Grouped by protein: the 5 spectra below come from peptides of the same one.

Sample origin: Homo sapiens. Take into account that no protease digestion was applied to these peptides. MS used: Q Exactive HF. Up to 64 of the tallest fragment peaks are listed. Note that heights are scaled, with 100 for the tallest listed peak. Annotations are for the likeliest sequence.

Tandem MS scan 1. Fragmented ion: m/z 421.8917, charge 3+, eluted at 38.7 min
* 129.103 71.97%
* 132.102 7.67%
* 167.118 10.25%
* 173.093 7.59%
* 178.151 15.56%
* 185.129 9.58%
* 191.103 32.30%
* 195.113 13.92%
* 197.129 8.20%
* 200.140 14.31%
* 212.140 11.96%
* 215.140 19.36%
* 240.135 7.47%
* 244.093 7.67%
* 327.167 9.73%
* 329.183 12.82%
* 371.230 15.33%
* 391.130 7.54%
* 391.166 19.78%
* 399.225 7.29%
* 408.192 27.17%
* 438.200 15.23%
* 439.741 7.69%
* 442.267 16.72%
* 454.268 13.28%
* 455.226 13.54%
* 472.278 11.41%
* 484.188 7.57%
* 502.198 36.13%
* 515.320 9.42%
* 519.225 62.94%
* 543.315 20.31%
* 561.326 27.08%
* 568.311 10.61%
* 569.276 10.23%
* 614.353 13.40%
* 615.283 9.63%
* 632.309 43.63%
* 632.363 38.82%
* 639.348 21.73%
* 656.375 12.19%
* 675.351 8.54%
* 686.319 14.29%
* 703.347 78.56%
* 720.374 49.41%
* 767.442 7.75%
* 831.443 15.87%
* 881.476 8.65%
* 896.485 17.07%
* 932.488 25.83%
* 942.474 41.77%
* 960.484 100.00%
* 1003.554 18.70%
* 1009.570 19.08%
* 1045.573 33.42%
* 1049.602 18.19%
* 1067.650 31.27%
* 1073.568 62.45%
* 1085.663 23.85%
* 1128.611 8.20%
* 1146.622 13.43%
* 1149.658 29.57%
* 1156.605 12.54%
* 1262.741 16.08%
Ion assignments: [(191.10, "y2"), (561.33, "y5"), (632.36, "y6"), (391.17, "b3"), (519.23, "b4"), (632.31, "b5"), (703.35, "b6"), (831.44, "b7"), (960.48, "b8"), (1073.57, "b9"), (173.09, "y2-18"), (543.32, "y5-18"), (614.35, "y6-18"), (212.14, "b2-64"), (327.17, "b3-64"), (455.23, "b4-64"), (502.20, "b4-17"), (568.31, "b5-64"), (615.28, "b5-17"), (639.35, "b6-64"), (686.32, "b6-17"), (767.44, "b7-64"), (896.49, "b8-64"), (942.47, "b8-18"), (1009.57, "b9-64"), (1156.61, "b10-18"), (675.35, "a6"), (932.49, "a8"), (1045.57, "a9"), (185.13, "int. LA"), (197.13, "int. LT-18"), (200.14, "int. AK"), (215.14, "int. LT"), (244.09, "int. DQ"), (329.18, "int. AKE"), (371.23, "int. KEL"), (391.13, "int. M(ox)DQ"), (442.27, "int. LAKE"), (472.28, "int. KELT")]
Assignment: KM(ox)DQLAKELTA
Match confidence: 0.99

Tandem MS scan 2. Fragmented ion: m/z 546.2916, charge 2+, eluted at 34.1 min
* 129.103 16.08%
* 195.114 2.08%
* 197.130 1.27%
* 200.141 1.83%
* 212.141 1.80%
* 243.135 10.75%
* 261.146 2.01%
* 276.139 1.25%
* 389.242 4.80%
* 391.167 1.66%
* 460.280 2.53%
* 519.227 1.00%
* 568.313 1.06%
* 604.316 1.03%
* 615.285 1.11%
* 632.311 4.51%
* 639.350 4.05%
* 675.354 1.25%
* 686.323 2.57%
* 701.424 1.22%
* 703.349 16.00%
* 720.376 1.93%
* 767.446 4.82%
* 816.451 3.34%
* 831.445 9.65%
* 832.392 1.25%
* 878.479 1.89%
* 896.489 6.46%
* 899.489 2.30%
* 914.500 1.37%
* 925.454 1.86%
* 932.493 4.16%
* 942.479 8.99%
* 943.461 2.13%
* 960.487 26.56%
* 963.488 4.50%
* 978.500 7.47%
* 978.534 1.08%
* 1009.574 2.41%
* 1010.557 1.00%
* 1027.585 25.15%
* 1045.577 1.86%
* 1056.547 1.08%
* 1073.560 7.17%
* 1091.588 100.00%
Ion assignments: [(261.15, "y2"), (389.24, "y3"), (460.28, "y4"), (701.42, "y6"), (816.45, "y7"), (963.49, "y8"), (276.14, "b2"), (391.17, "b3"), (519.23, "b4"), (632.31, "b5"), (703.35, "b6"), (831.45, "b7"), (960.49, "b8"), (243.14, "y2-18"), (899.49, "y8-64"), (212.14, "b2-64"), (568.31, "b5-64"), (615.29, "b5-17"), (639.35, "b6-64"), (686.32, "b6-17"), (767.45, "b7-64"), (896.49, "b8-64"), (942.48, "b8-18"), (943.46, "b8-17"), (604.32, "a5"), (675.35, "a6"), (932.49, "a8"), (1091.59, "precursor")]
Assignment: KM(ox)DQLAKEL
Match confidence: 0.99

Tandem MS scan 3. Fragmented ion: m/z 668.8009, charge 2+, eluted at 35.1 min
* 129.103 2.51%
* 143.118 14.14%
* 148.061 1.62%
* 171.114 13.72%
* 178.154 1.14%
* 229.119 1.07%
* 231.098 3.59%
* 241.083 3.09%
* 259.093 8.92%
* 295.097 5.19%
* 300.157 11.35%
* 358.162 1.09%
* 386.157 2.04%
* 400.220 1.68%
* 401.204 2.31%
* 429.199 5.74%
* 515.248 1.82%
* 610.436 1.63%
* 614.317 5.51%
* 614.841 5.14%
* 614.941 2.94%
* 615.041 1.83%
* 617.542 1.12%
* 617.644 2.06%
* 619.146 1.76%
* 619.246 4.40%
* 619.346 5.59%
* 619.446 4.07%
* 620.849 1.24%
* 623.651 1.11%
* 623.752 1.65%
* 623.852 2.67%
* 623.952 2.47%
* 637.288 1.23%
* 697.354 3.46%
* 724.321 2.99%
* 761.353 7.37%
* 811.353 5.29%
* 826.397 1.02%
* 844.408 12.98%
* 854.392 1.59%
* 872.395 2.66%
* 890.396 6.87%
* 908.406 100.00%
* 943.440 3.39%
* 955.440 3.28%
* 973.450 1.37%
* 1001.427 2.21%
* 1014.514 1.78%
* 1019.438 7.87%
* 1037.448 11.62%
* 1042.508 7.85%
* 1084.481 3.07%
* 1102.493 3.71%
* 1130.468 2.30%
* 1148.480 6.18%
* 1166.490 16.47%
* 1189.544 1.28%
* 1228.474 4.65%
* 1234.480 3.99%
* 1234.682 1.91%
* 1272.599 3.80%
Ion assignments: [(148.06, "y1"), (295.10, "y2"), (637.29, "y5"), (724.32, "y6"), (811.35, "y7"), (908.41, "y8"), (1037.45, "y9"), (1166.49, "y10"), (171.11, "b2"), (300.16, "b3"), (429.20, "b4"), (943.44, "b9"), (1042.51, "b10"), (1189.54, "b11"), (231.10, "y2-64"), (844.41, "y8-64"), (890.40, "y8-18"), (973.45, "y9-64"), (1019.44, "y9-18"), (1102.49, "y10-64"), (1148.48, "y10-18"), (143.12, "a2"), (401.20, "a4"), (1014.51, "a10"), (229.12, "int. VE"), (241.08, "int. EE-18"), (259.09, "int. EE"), (358.16, "int. VEE"), (400.22, "int. PSSK"), (515.25, "int. PSSKD"), (614.32, "int. PSSKDV")]
Assignment: AVEEPSSKDVM(ox)E
Match confidence: 0.99

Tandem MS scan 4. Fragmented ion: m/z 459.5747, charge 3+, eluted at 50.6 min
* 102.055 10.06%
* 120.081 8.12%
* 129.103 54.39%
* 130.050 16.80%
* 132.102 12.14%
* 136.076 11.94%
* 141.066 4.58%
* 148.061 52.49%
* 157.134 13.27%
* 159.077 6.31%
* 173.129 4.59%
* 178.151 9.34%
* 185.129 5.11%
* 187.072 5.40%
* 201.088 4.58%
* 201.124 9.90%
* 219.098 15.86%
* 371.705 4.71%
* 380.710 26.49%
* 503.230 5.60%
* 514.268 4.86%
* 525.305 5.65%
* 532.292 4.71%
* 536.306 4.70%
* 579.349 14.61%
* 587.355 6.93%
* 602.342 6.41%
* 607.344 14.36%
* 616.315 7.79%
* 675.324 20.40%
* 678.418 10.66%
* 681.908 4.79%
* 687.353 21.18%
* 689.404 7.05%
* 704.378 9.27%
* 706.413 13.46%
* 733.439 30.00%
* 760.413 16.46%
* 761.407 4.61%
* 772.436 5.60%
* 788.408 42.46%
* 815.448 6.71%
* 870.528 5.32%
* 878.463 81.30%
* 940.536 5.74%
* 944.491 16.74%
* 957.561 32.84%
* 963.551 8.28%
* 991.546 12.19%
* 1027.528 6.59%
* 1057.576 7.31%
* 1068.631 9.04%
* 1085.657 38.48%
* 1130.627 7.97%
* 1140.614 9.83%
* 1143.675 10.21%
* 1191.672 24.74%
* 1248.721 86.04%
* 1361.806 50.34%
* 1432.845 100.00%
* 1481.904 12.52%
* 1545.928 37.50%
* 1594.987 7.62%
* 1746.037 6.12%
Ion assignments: [(148.06, "y1"), (219.10, "y2"), (761.41, "y7"), (503.23, "b4"), (616.32, "b5"), (687.35, "b6"), (815.45, "b7"), (944.49, "b8"), (1057.58, "b9"), (130.05, "y1-18"), (201.09, "y2-18"), (1140.61, "b10-18"), (102.06, "imm E")]
Assignment: KMDQLAKELTAE
Match confidence: 0.99

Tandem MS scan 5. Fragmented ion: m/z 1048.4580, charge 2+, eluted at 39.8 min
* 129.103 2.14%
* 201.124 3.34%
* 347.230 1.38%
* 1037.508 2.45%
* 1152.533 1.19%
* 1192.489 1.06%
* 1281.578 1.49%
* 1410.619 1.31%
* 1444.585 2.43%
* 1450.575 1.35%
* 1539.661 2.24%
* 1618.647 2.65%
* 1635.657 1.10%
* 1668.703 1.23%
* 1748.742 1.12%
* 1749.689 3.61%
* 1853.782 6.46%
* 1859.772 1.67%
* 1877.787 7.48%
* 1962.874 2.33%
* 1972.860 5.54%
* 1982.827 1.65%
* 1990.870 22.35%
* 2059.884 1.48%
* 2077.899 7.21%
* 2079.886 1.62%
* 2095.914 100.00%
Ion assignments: [(347.23, "y3"), (1037.51, "y9"), (1152.53, "y10"), (1281.58, "y11"), (1410.62, "y12"), (1539.66, "y13"), (1668.70, "y14"), (1853.78, "y16"), (1982.83, "y17"), (1444.59, "b12"), (1618.65, "b14"), (1749.69, "b15"), (1877.79, "b16"), (1990.87, "b17"), (201.12, "y2-18"), (1859.77, "b16-18"), (1972.86, "b17-18"), (1962.87, "a17"), (2095.91, "precursor")]
Assignment: LEGQEEEEDNRDSSMKLS
Match confidence: 0.99

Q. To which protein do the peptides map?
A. Chromogranin-A (CHGA, P10645).

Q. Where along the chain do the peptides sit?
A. AVEEPSSKDVME (120-131), KMDQLAKEL (344-352), KMDQLAKELTA (344-354), KMDQLAKELTAE (344-355), LEGQEEEEDNRDSSMKLS (358-375).

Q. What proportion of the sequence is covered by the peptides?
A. Together they cover 42 out of 457 residues (9%).